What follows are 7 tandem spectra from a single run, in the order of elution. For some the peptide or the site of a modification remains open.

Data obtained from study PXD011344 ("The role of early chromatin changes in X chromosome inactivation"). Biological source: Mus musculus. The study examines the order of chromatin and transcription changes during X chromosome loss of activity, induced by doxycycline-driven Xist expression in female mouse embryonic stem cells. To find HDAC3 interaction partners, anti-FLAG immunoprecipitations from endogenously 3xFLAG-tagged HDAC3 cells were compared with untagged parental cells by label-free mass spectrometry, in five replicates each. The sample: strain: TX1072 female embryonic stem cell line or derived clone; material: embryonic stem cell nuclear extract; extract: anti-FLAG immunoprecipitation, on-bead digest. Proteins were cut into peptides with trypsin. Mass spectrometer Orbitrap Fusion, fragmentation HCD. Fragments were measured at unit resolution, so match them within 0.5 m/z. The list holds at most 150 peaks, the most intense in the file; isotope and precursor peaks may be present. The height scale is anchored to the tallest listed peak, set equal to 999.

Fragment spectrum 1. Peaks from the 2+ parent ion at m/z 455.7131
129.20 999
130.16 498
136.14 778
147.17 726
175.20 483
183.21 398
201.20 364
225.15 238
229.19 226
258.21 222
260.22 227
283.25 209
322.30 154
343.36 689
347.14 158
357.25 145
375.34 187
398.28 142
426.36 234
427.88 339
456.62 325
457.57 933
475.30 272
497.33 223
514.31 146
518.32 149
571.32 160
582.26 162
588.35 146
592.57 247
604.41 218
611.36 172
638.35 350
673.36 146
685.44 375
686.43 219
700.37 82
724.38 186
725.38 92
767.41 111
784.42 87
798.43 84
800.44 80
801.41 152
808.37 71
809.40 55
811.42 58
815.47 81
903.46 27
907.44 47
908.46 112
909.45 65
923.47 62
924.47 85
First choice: no reliable match

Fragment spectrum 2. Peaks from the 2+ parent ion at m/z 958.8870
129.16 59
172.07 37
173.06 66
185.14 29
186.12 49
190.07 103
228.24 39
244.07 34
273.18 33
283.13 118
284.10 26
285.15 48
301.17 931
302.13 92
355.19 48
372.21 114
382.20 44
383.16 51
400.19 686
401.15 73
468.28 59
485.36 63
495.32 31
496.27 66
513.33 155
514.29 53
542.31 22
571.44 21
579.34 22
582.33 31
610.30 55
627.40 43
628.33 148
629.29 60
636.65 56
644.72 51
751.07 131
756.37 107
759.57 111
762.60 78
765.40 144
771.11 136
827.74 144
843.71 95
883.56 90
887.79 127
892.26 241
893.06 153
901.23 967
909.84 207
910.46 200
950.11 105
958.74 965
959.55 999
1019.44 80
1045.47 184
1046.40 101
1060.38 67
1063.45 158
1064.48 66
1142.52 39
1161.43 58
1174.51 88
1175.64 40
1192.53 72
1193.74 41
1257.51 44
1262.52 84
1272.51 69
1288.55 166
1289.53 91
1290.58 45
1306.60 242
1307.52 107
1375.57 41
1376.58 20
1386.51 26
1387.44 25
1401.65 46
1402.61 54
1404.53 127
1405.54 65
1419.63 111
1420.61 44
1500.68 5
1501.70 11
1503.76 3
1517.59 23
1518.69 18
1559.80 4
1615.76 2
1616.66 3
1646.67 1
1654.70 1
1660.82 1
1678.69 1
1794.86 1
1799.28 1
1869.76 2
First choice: no confident match

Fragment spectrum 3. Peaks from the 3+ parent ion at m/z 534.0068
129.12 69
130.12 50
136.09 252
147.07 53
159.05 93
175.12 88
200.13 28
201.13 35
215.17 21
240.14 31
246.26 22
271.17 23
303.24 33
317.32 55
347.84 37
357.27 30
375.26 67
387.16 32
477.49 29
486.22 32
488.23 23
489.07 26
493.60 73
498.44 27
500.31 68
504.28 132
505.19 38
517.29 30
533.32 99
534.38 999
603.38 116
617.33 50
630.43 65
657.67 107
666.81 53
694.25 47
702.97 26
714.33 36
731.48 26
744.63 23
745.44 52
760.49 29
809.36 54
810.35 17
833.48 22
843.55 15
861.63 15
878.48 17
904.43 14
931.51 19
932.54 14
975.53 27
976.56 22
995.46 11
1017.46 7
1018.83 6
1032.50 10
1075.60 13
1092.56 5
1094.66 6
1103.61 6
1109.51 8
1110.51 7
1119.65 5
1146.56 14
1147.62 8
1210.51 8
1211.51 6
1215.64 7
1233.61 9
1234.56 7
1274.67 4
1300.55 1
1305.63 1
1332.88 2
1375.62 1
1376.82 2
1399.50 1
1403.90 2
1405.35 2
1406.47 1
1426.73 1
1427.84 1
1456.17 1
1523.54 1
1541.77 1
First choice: IVLKSKNGIHLHLK
Match confidence: medium
Marked peaks:
129.12: y1-H2O+
147.07: y1+
271.17: b5++
477.49: b9++
630.43: y5-NH3+
694.25: y12++
760.49: y6+
931.51: y8+
932.54: y8+ isotope
1146.56: y10+
1147.62: y10+ isotope

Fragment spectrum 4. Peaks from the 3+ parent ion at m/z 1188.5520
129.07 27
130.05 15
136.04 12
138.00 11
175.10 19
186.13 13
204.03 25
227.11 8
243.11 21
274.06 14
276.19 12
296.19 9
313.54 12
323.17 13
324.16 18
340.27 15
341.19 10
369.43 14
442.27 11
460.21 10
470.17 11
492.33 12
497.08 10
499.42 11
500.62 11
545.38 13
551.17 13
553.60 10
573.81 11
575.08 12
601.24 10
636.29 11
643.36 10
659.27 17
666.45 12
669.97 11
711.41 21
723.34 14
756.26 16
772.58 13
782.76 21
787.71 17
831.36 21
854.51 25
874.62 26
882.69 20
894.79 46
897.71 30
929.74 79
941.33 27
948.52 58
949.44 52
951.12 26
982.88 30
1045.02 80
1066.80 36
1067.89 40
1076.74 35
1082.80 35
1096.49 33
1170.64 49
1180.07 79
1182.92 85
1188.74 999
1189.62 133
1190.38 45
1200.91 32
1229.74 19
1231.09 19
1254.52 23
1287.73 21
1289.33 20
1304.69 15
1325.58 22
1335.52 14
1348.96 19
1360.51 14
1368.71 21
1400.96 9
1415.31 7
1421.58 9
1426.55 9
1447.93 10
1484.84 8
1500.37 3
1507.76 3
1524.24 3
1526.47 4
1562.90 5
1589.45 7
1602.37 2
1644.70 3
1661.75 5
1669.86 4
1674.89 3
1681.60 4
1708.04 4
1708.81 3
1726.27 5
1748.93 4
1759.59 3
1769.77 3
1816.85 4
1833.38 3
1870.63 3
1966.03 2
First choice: no reliable match

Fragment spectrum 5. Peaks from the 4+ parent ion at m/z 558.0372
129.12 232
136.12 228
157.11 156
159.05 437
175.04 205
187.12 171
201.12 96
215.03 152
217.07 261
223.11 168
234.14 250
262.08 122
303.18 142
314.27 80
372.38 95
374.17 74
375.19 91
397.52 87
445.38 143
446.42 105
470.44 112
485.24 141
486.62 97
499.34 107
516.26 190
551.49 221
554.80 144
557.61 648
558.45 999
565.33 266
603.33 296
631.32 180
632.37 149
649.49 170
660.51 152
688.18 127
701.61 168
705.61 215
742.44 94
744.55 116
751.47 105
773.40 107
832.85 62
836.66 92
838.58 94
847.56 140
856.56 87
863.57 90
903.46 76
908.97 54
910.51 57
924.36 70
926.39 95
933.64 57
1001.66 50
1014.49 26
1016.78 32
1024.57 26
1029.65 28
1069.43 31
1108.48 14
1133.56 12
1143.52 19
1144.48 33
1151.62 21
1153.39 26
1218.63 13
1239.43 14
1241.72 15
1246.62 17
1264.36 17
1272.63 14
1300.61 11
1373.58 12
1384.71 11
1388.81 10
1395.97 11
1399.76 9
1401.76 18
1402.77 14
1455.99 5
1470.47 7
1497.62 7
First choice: not identified

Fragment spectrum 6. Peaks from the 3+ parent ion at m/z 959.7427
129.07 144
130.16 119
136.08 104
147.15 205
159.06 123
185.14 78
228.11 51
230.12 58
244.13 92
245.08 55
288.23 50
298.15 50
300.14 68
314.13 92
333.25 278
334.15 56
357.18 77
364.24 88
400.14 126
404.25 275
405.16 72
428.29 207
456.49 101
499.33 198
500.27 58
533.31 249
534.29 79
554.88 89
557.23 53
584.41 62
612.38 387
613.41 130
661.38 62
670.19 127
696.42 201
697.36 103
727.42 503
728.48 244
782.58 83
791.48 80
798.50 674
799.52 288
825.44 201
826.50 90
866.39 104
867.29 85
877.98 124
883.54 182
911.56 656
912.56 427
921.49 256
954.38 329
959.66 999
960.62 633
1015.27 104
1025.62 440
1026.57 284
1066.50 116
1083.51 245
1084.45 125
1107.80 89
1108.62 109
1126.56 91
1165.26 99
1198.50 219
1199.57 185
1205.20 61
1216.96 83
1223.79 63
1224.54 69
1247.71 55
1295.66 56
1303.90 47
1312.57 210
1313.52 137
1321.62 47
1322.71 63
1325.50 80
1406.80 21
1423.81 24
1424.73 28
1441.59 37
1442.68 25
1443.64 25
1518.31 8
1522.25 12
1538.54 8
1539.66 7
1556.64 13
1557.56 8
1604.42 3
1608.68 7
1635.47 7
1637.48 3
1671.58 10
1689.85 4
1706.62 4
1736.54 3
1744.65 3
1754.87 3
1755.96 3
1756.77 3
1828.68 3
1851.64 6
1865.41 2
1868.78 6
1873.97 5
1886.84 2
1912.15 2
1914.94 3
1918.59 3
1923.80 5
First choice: no reliable match

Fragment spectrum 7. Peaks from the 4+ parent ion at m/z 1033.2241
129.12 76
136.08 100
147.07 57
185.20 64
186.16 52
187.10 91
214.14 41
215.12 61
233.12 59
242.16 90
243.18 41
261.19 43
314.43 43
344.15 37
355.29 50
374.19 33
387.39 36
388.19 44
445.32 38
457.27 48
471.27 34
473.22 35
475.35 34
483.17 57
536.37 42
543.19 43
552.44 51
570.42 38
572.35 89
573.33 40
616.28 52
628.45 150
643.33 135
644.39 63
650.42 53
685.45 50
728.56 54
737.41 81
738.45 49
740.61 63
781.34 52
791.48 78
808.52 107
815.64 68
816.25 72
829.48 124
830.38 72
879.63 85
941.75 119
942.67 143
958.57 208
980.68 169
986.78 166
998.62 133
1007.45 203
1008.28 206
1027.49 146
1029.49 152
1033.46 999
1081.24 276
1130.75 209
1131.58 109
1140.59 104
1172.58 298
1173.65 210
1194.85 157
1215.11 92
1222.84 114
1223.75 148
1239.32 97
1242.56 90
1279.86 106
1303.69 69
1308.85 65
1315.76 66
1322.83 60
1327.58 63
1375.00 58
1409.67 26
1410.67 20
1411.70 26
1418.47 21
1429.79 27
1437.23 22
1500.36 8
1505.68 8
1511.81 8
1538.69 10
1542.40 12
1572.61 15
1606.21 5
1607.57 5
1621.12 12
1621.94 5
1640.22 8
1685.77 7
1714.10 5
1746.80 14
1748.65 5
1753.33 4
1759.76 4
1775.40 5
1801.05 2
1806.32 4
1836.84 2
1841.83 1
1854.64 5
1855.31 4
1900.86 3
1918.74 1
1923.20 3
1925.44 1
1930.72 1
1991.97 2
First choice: DQGSRHDSEQDNSDNNTIFVQGLGENVTIESVADYFK at M+1
Match confidence: fairly high
Share of listed intensity explained: 40%
Marked peaks:
129.12: y1-H2O+
136.08: imm(Y)
147.07: y1+
388.19: b4+
457.27: y3+
536.37: y9++
572.35: y4+
573.33: y4+ isotope
628.45: b11++
643.33: y5+
644.39: y5+ isotope
685.45: b12++
829.48: y7+
830.38: y7+ isotope
958.57: y8+
986.78: b27+++
998.62: b18-H2O++
1007.45: b18++
1081.24: b19++
1130.75: b20++
1140.59: b10+
1172.58: y10+
1173.65: y10+ isotope
1194.85: b21++
1222.84: y22++
1279.86: y23++ or b23++
1429.79: b26++
1685.77: b15+
1900.86: b17+